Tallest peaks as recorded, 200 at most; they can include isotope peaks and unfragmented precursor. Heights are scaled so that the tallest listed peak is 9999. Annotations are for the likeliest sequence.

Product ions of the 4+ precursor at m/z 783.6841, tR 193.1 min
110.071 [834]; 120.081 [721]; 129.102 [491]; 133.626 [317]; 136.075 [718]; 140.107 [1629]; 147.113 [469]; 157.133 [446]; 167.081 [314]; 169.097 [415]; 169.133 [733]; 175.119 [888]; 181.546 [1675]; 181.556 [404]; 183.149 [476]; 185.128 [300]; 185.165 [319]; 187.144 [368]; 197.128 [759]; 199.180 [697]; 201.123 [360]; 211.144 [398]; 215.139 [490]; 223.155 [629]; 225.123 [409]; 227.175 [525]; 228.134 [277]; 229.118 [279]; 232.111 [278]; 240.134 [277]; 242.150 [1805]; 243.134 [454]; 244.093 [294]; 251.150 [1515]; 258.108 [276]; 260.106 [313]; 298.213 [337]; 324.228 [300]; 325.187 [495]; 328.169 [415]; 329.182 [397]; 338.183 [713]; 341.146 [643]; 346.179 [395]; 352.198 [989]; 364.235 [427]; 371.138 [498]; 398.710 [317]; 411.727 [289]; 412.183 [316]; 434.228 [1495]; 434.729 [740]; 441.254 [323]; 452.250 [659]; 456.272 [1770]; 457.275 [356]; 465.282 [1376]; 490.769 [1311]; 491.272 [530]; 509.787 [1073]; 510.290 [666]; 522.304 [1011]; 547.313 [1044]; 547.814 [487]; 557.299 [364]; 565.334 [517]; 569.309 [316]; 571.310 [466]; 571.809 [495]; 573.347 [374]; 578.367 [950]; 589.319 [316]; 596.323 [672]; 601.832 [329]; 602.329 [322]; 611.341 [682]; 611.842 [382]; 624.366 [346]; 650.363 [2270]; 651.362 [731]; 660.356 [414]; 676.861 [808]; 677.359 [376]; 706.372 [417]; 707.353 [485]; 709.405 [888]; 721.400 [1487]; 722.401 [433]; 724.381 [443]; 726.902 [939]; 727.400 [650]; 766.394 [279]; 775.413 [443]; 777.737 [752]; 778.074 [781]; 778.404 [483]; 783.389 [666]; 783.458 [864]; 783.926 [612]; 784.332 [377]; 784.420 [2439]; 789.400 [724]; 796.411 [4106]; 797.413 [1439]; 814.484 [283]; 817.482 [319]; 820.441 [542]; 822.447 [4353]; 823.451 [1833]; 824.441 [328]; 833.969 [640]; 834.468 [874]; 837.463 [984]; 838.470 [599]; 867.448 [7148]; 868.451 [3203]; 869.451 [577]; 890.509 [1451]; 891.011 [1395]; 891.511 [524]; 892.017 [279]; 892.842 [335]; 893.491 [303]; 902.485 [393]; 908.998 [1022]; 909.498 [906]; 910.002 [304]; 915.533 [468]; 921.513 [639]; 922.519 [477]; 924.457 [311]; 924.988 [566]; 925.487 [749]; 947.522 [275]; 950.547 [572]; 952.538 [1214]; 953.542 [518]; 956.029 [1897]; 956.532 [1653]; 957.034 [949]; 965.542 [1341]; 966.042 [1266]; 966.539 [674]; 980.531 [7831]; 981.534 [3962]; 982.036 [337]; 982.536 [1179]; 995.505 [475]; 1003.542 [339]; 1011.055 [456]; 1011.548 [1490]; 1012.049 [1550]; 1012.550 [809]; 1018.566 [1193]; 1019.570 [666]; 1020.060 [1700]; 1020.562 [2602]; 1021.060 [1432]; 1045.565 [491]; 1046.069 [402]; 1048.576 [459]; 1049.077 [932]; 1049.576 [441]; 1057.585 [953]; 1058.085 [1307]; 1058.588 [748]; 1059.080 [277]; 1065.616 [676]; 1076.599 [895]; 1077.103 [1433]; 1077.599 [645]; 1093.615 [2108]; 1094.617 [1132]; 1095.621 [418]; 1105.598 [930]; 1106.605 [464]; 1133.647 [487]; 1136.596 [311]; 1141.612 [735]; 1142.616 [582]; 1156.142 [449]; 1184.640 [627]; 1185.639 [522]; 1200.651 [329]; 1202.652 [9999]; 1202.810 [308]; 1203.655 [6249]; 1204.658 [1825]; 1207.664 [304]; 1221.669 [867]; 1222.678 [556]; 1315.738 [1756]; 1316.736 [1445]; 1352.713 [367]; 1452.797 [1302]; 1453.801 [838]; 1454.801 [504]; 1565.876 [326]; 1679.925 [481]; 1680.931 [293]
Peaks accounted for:
  110.07 imm(H)
  136.08 imm(Y)
  157.13 int. AL-CO
  169.10 int. PA
  169.13 int. PV-CO
  175.12 y1
  183.15 int. LP-CO
  185.13 int. AL
  187.14 int. IT-CO
  197.13 int. PV
  199.18 int. LL-CO
  201.12 int. VT
  211.14 int. LP
  215.14 int. IT
  223.16 int. IH-CO
  227.18 int. LL
  232.11 int. QM-CO
  242.15 int. LQ
  244.09 int. AGD
  251.15 int. IH
  260.11 int. QM
  298.21 int. ALL
  328.17 int. MIT-H2O
  338.18 y2
  341.15 int. PAGD
  346.18 int. MIT
  352.20 int. TIH
  364.24 int. IHL
  398.71 b7(2+)
  411.73 y6(2+)
  412.18 int. PAGDA
  434.23 b8(2+)
  434.73 b8(2+) iso1
  456.27 b3
  457.28 b3 iso1
  465.28 int. ITIH
  490.77 b9(2+)
  491.27 b9(2+) iso1
  509.79 y8(2+)
  510.29 y8(2+) iso1
  522.30 y3
  547.31 b10(2+)
  547.81 b10(2+) iso1
  601.83 y10(2+)
  602.33 y10(2+) iso1
  611.34 b11(2+)
  611.84 b11(2+) iso1
  624.37 b5
  650.36 y4
  651.36 y4 iso1
  676.86 b12(2+)
  677.36 b12(2+) iso1
  721.40 y5
  722.40 y5 iso1
  726.90 y12(2+)
  727.40 y12(2+) iso1
  775.41 b14-NH3(2+)
  796.41 b7
  797.41 b7 iso1
  822.45 y6
  823.45 y6 iso1
  833.97 y14(2+)
  834.47 y14(2+) iso1
  867.45 b8
  868.45 b8 iso1
  869.45 b8 iso2
  890.51 y15(2+)
  891.01 y15(2+) iso1
  891.51 y15(2+) iso2
  892.02 y15(2+) iso3
  909.00 b16(2+)
  909.50 b16(2+) iso1
  910.00 b16(2+) iso2
  921.51 y7
  922.52 y7 iso1
  947.52 y16-NH3(2+)
  952.54 a9
  953.54 a9 iso1
  956.03 y16(2+)
  956.53 y16(2+) iso1
  957.03 y16(2+) iso2
  965.54 b17(2+)
  966.04 b17(2+) iso1
  966.54 b17(2+) iso2
  980.53 b9
  981.53 b9 iso1
  982.54 b9 iso2
  1011.06 y17-H2O(2+)
  1011.55 y17-NH3(2+)
  1012.05 y17-NH3(2+) iso1
  1012.55 y17-NH3(2+) iso2
  1018.57 y8
  1019.57 y8 iso1
  1020.06 y17(2+)
  1020.56 y17(2+) iso1
  1021.06 y17(2+) iso2
  1048.58 b19-H2O(2+)
  1049.08 b19-NH3(2+)
  1049.58 b19-NH3(2+) iso1
  1057.59 b19(2+)
  1058.09 b19(2+) iso1
  1058.59 b19(2+) iso2
  1065.62 a10
  1076.60 y18(2+)
  1077.10 y18(2+) iso1
  1077.60 y18(2+) iso2
  1093.62 b10
  1094.62 b10 iso1
  1095.62 b10 iso2
  1105.60 y9
  1106.61 y9 iso1
  1184.64 y10-H2O
  1185.64 y10-H2O iso1
  1202.65 y10
  1203.66 y10 iso1
  1204.66 y10 iso2
  1221.67 b11
  1222.68 b11 iso1
  1315.74 y11
  1316.74 y11 iso1
  1352.71 b12
  1452.80 y12
  1453.80 y12 iso1
  1454.80 y12 iso2
  1565.88 y13
  1679.93 b15
  1680.93 b15 iso1
Top hit: RWLPAGDALLQMITIHLPSPVTAQK[Propionyl]YR
P(correct): 0.90
Other candidates: nothing close
Theoretical neutral mass: 3130.7114 Da; Precursor mass error: -1.3 ppm; Intensity explained: 79%; Bonds covered: 22 of 26; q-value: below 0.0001; Protein: Elongation factor 2 (EEF2, P13639); Location: 342-368; Precursor neutral mass: 3130.707 Da; Residues the ladder does not order: R1-L3, P4-A5, G6-D7

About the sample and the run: Organisms in this study: Escherichia coli and Homo sapiens. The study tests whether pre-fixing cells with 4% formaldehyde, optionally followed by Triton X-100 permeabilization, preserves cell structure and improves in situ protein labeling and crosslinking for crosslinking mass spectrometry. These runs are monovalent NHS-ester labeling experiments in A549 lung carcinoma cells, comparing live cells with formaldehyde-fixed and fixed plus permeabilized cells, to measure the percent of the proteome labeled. Sample conditions: strain: A549; material: cells; treatment: 4% formaldehyde fixation; dose: 1 mM labeling reagent; time: 30 min labeling; medium: Ham's F-12K with 10% FBS. Proteins were proteolysed with trypsin. Instrument = Orbitrap Eclipse; fragmentation = HCD.